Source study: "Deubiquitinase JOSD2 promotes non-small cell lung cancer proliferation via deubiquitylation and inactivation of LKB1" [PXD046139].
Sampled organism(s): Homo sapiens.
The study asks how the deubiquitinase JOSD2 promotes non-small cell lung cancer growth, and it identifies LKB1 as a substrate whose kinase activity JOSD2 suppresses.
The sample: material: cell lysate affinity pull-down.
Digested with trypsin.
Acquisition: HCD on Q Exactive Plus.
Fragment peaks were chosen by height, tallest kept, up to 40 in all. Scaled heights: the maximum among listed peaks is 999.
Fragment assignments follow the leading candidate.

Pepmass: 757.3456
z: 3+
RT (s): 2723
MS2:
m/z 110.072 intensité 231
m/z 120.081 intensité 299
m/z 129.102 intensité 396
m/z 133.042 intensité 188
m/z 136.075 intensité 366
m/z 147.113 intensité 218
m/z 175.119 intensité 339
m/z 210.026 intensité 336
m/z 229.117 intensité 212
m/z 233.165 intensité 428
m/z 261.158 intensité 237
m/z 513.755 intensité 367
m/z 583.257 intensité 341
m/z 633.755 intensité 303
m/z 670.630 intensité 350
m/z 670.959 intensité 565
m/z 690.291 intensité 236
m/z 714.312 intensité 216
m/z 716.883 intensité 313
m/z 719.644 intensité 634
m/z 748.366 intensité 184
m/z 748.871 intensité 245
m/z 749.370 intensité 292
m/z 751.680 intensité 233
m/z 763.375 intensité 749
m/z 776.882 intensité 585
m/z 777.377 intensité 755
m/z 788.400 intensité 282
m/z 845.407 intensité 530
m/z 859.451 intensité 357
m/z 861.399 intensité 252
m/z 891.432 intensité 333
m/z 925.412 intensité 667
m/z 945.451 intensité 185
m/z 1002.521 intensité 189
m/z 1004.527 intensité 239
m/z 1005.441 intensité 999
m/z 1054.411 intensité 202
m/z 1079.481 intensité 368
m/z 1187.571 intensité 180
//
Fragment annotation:
y1: 175.119
y6: 763.375
y7: 891.432
y8: 1004.527
y13 2+: 748.366
y14 2+: 776.882
y15 2+: 845.407
y16 2+: 925.412
y17 2+: 1005.441
y17 3+: 670.630
y18 3+: 719.644
b2: 261.158
b11 2+: 633.755
b12 2+: 690.291
a2: 233.165
parent-NH3 3+: 751.680
imm(H): 110.072
imm(F): 120.081
imm(C(cam)): 133.042
y17 3+ M+1: 670.959
y13 2+ M+1: 748.871
y13 2+ M+2: 749.370
y14 2+ M+1: 777.377
Call: IFC(+57.02)C(+57.02)HGGLSPDLQSMEQIR with a sodium ion in place of a proton (+21.982 Da) (unlocalised)
Match confidence: fairly high, 90%